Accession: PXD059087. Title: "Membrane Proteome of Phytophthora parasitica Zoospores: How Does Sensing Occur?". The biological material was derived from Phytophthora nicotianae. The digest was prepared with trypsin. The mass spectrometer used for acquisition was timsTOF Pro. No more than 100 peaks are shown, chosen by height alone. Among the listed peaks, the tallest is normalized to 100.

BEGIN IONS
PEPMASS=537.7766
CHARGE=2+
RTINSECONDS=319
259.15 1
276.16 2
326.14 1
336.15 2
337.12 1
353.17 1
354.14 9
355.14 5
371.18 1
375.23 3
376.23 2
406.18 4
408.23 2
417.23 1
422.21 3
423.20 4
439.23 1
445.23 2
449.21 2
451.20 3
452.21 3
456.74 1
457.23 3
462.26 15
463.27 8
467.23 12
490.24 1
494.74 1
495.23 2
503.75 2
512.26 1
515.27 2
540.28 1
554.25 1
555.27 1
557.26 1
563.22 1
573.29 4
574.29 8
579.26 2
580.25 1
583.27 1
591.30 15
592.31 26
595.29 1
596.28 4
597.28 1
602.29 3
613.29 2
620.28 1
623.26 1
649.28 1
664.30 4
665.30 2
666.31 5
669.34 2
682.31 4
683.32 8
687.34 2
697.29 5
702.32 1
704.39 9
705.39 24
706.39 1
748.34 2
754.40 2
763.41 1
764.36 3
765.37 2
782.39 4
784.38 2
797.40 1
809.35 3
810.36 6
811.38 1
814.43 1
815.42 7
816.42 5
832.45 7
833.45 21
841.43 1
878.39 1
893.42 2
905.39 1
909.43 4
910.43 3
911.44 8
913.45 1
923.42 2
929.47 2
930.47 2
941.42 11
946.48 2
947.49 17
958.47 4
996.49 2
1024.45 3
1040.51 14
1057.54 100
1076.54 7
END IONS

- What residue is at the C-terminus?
  The residue is lysine (K).

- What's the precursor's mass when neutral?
  Take the m/z, subtract 1.00728, multiply what remains by 2, and you get 1073.539 Da.

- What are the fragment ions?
  276.16 y2, 354.14 b3-17, 371.18 b3, 375.23 y3, 445.23 y4-17, 462.26 y4, 463.27 y4 iso1, 467.23 b4-17, 573.29 y5-18, 591.30 y5, 595.29 b5-18, 613.29 b5, 682.31 b6-18, 683.32 b6-17, 704.39 y6, 814.43 y7-18, 815.42 y7-17, 816.42 y7-17 iso1, 832.45 y7, 929.47 y8-17, 930.47 y8-17 iso1, 946.48 y8

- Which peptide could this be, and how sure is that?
  QNQLESVEK
Posterior probability: 0.99

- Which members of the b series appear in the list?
  b3 and b5.

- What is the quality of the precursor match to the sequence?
  That is an error of +3.1 ppm, since the calculated m/z is 537.7749.

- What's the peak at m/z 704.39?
  At m/z 704.39 the ion is y6, which denotes the last 6 residues (LESVEK), charge 1+.

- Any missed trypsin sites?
  Zero.